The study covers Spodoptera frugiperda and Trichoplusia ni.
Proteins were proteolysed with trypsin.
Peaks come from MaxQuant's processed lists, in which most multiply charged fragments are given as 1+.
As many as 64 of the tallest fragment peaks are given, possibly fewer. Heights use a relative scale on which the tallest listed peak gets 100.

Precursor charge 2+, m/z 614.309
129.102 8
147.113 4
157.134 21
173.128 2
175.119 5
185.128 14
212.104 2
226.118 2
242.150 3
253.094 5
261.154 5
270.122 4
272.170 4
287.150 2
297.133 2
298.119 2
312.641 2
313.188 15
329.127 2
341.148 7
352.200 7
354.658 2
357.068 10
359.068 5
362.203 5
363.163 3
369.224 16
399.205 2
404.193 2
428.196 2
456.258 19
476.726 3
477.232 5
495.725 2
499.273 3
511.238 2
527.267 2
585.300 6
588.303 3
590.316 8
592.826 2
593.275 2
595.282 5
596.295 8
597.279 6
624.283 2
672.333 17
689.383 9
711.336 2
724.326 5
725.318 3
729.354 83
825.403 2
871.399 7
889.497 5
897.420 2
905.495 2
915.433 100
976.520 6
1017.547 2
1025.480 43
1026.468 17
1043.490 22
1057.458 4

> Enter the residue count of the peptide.
Peptide length = 11 residues.

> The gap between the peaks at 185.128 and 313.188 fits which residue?
The difference is 128.060, which corresponds to glutamine (Q), residue mass 128.059.

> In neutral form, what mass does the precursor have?
The neutral mass is 1226.603 Da, from (m/z − 1.00728) × 2.

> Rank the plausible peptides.
ALQWGSESPPR
Est. probability: 0.99
Not ruled out: none

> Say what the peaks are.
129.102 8 n/a
147.113 4 n/a
157.134 21 a(2)+
173.128 2 n/a
175.119 5 y(1)+
185.128 14 b(2)+
212.104 2 n/a
226.118 2 n/a
242.150 3 int(LQ)
253.094 5 n/a
261.154 5 n/a
270.122 4 n/a
272.170 4 y(2)+
287.150 2 n/a
297.133 2 n/a
298.119 2 n/a
312.641 2 n/a
313.188 15 b(3)+
329.127 2 n/a
341.148 7 n/a
352.200 7 y(3)-NH3+
354.658 2 n/a
357.068 10 n/a
359.068 5 n/a
362.203 5 n/a
363.163 3 n/a
369.224 16 y(3)+
399.205 2 n/a
404.193 2 n/a
428.196 2 n/a
456.258 19 y(4)+
476.726 3 n/a
477.232 5 n/a
495.725 2 n/a
499.273 3 b(4)+
511.238 2 n/a
527.267 2 n/a
585.300 6 y(5)+
588.303 3 n/a
590.316 8 n/a
592.826 2 n/a
593.275 2 n/a
595.282 5 n/a
596.295 8 n/a
597.279 6 n/a
624.283 2 n/a
672.333 17 y(6)+
689.383 9 n/a
711.336 2 y(7)-H2O+
724.326 5 n/a
725.318 3 n/a
729.354 83 y(7)+
825.403 2 n/a
871.399 7 n/a
889.497 5 n/a
897.420 2 y(8)-H2O+
905.495 2 n/a
915.433 100 y(8)+
976.520 6 n/a
1017.547 2 n/a
1025.480 43 y(9)-H2O+
1026.468 17 y(9)-NH3+
1043.490 22 y(9)+
1057.458 4 n/a

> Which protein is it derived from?
Actin-related protein 10 (LOC113499376, A0A7E5W4U8, Trichoplusia ni), residues 209 to 219.

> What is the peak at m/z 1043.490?
The annotation at m/z 1043.490 is y(9)+, which stands for the last 9 residues (QWGSESPPR), charge 1+.